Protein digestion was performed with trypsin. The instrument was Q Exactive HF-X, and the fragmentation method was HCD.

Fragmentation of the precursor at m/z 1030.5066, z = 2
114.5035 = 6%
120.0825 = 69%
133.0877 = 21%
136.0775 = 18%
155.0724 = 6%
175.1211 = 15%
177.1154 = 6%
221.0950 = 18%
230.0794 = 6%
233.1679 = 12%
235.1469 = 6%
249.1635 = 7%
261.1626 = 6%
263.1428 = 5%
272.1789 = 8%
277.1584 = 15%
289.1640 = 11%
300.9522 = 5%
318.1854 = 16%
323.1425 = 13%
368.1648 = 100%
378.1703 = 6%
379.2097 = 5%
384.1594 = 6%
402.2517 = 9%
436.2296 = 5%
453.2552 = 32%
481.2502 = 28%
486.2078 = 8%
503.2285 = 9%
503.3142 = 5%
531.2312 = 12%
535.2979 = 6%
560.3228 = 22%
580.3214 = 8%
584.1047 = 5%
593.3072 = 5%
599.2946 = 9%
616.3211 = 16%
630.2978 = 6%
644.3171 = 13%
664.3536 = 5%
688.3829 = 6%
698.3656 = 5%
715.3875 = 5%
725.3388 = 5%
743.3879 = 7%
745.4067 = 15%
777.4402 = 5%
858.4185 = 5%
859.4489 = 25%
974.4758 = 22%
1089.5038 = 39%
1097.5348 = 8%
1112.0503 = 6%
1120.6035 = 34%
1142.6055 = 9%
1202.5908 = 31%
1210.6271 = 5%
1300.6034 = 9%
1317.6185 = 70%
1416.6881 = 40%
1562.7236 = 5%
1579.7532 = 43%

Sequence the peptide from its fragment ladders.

Precursor neutral mass is 2058.999 Da (m/z 1030.5066, charge state 2+).

y series read C-terminus first; origin at water plus a proton (19.018):
y1 175.1211: +156.1033 = R
y2 289.1640: +114.0429 = N
y3 402.2517: +113.0877 = L/I
y5 560.3228: +158.0711 = a gap (could be A + S, or G + T, in either order)
y6 688.3829: +128.0601 = Q
y7 745.4067: +57.0238 = G
y8 859.4489: +114.0422 = N
y9 974.4758: +115.0269 = D
y10 1089.5038: +115.0280 = D
y11 1202.5908: +113.0870 = L/I
y12 1317.6185: +115.0277 = D
y13 1416.6881: +99.0696 = V
y14 1579.7532: +163.0651 = Y
What is left from the last y ion to MH+: 480.25 = an unresolved gap

b fragments, read from the N-terminus, starting with one proton (1.007):
b2 221.0950: +220.0877 = a gap (could be G + Y, in either order)
b3 368.1648: +147.0698 = F
b4 481.2502: +113.0854 = L/I
b5 644.3171: +163.0669 = Y
b6 743.3879: +99.0708 = V
b7 858.4185: +115.0306 = D

These singly charged ions give only part of the sequence: <gap 220.0877>FLYVDLDDNGQ<gap 158.0711>LNR. Leu and Ile weigh the same, so both are written L.

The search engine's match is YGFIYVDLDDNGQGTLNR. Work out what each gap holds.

220.0877: YG, 220.085 by calculation
158.0711: GT, 158.069 by calculation
Total: 2058.965 Da calculated, 2058.999 Da from the precursor.

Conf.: 99%
Peaks accounted for:
- 175.1211: y1+
- 289.1640: y2+
- 402.2517: y3+
- 560.3228: y5+
- 688.3829: y6+
- 745.4067: y7+
- 859.4489: y8+
- 974.4758: y9+
- 1089.5038: y10+
- 1202.5908: y11+
- 1317.6185: y12+
- 1416.6881: y13+
- 1579.7532: y14+
- 221.0950: b2+
- 368.1648: b3+
- 481.2502: b4+
- 644.3171: b5+
- 743.3879: b6+
- 858.4185: b7+
- 1300.6034: y12-NH3+
- 1562.7236: y14-NH3+
- 453.2552: a4+
- 616.3211: a5+
- 715.3875: a6+
- 230.0794: internal-DN
- 233.1679: internal-FI-CO
- 235.1469: internal-YV-CO
- 249.1635: internal-IY-CO
- 261.1626: internal-FI
- 263.1428: internal-YV
- 277.1584: internal-IY
- 318.1854: internal-GFI
- 378.1703: internal-YVD
- 120.0825: immonium F
- 136.0775: immonium Y